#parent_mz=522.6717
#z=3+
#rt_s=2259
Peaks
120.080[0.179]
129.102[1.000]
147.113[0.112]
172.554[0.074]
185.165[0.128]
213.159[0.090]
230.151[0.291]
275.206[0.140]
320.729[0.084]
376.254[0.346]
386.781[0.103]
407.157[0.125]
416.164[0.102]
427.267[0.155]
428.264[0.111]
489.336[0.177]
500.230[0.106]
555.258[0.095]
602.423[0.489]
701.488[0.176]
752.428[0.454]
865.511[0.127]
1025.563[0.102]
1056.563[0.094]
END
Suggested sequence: KINAPIDLVLLTKK
Confidence: secure
Molecular formula: C73H132N18O19; Error: +1.1 ppm; Cleavages seen: 8 of 13; From protein: Pyridoxal 5'-phosphate synthase subunit Pdx1 (pdx1, C6KT50); Measured neutral mass: 1564.993 Da
What each peak is: 129.102: y1-H2O+ | 602.423: y5+ | 752.428: b7+ | 376.254: y3+ | 230.151: int TK | 489.336: y4+ | 701.488: y6+ | 427.267: b4+ | 275.206: y2+ | 185.165: int LV-CO | 865.511: b8+ | 147.113: y1+ | 213.159: int LV

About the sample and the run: This sample is of Plasmodium falciparum 3D7 origin. The study characterises PTP7 (PF3D7_0301700), an exported Plasmodium falciparum protein at the Maurer's clefts involved in trafficking the virulence protein EMP1 to the red blood cell surface. GFP-tagged PTP7 was immunoprecipitated from infected red blood cell lysates with GFP-Trap and co-purifying proteins were identified by LC-MS/MS. Sample details: material: infected red blood cells, mid-trophozoite stage; genotype: PTP7-GFP endogenous tag; treatment: GFP-Trap pull-down of PTP7-GFP; time: mid-trophozoite stage; medium: RPMI 1640 with human serum and AlbuMAX II, human red blood cells; extract: co-immunoprecipitation eluate (GFP-Trap). The proteins were cleaved with trypsin. Analysis was carried out on Q Exactive HF.